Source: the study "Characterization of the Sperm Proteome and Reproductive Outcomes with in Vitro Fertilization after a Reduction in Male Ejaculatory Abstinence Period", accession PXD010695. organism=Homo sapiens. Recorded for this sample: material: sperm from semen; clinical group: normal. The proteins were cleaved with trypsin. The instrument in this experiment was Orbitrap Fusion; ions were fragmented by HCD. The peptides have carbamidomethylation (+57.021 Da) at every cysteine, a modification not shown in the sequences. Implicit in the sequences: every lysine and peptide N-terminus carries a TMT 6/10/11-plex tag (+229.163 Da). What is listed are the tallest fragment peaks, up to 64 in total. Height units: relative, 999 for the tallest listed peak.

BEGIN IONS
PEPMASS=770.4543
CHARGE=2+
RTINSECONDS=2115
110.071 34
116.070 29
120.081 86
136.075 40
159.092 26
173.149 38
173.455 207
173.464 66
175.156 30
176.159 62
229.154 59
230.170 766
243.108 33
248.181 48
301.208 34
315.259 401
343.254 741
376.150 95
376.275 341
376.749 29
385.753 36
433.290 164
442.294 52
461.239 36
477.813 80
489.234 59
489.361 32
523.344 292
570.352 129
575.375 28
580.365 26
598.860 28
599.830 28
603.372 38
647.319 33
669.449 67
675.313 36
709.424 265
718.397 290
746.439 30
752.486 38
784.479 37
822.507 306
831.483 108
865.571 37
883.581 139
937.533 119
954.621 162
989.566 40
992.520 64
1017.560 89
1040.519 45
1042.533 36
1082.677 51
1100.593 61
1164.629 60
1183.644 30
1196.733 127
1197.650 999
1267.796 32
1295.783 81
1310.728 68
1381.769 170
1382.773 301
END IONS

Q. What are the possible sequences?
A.
  LPYDLWFK 99%

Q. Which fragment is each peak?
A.
120.08 → F immonium
136.08 → Y immonium
159.09 → W immonium
230.17 → cleaved tag
315.26 → a1
343.25 → b1
376.15 → int(PYD)
376.28 → y1
489.23 → int(PYDL)
523.34 → y2
575.38 → a3
603.37 → b3
675.31 → int(PYDLW)
709.42 → y3
718.40 → b4
822.51 → y4
831.48 → b5
937.53 → y5
989.57 → a6
1017.56 → b6
1100.59 → y6
1164.63 → b7
1197.65 → y7

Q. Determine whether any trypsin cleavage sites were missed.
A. No missed sites.

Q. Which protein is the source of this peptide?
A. TBC1 domain family member 7 (TBC1D7, Q9P0N9), residues 201 to 208.

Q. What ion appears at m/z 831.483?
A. mz=831.483; ion=b5; description=the first 5 residues (LPYDL), charge 1+